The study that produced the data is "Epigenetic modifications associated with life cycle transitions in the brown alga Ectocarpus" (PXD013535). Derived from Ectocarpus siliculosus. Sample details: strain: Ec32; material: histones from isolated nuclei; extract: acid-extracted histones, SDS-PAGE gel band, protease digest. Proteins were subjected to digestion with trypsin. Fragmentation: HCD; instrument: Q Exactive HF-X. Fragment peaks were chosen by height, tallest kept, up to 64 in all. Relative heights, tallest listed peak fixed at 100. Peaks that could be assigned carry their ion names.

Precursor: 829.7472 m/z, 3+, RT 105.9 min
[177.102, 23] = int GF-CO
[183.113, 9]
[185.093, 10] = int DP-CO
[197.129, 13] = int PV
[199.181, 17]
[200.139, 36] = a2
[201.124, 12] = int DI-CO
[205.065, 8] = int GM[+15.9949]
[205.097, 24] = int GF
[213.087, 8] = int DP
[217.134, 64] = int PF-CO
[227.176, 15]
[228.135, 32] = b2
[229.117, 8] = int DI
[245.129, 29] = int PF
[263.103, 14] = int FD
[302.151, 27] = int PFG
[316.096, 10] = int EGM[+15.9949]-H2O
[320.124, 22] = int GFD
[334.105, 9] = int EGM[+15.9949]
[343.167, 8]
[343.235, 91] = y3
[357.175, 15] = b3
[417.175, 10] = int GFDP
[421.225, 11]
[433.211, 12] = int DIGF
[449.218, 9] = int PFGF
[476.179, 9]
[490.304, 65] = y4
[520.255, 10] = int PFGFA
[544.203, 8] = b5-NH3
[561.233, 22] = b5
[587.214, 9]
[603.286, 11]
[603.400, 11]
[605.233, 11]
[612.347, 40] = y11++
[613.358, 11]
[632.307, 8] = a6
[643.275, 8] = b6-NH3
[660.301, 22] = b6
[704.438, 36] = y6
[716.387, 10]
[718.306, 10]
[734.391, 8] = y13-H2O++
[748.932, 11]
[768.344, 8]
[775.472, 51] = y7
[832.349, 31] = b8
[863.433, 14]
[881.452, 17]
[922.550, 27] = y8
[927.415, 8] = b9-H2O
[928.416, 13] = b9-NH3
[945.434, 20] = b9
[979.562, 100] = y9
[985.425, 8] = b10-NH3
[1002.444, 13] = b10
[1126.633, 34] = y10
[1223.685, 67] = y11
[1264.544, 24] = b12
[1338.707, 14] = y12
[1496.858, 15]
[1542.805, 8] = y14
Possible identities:
1) NLEGM[+15.9949]VGDIGFDPFGFATIFPVK: 99%
Molecular formula: C117H171N25O33S; Error: +0.2 ppm; Explained intensity: 85%; Source protein: Light harvesting complex protein (LHCP4, D8LCR7); Taxon: Ectocarpus siliculosus; Measured neutral mass: 2486.220 Da; Order not fixed by the main ion series: N1-L2, G4-M5, G7-D8, T18-I19, P21-K23